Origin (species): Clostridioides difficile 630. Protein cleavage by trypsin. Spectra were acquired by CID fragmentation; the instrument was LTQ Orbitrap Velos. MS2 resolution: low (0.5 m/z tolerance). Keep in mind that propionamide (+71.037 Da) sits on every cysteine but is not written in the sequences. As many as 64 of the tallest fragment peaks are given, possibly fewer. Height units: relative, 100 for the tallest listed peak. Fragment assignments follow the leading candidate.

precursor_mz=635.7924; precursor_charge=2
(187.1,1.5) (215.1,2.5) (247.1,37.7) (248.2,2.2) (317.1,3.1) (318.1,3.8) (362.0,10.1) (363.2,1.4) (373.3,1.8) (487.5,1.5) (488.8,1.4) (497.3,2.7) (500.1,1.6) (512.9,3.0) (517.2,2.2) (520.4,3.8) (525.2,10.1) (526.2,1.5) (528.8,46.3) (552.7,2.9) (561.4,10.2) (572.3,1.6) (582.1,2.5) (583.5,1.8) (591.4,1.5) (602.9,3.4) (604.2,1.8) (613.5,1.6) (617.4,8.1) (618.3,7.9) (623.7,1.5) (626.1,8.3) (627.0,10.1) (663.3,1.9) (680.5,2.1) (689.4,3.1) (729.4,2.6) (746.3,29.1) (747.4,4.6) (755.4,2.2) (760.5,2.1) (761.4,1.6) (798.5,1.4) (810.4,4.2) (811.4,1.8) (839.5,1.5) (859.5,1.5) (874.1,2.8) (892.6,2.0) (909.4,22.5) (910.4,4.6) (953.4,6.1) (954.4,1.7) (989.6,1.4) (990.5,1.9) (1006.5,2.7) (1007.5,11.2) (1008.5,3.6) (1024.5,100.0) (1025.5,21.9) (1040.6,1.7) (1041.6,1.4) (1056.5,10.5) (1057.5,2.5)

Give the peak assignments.
y2: 247.1
y3: 318.1
y6: 689.4
y7: 746.3
y8: 909.4
y9: 1056.5
y9^2: 528.8
b2: 215.1
b3: 362.0
b4: 525.2
b5: 582.1
b8: 953.4
b9: 1024.5
b9-H2O: 1006.5
b9-NH3: 1007.5
a4: 497.3
b10^2 or y5: 561.4
precursor-H2O^2: 627.0
b3 13C: 363.2
b4 13C: 526.2
y7 13C: 747.4
y8 13C: 910.4
b8 13C: 954.4
b9-NH3 13C: 1008.5
b9 13C: 1025.5
y9 13C: 1057.5

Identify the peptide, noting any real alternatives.
* DVFYGKENAPM 99%

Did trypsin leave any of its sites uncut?
Missed after K6; count 1.

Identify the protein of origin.
Pyruvate:ferredoxin oxidoreductase (pfo, Q183B6), residues 346 to 356.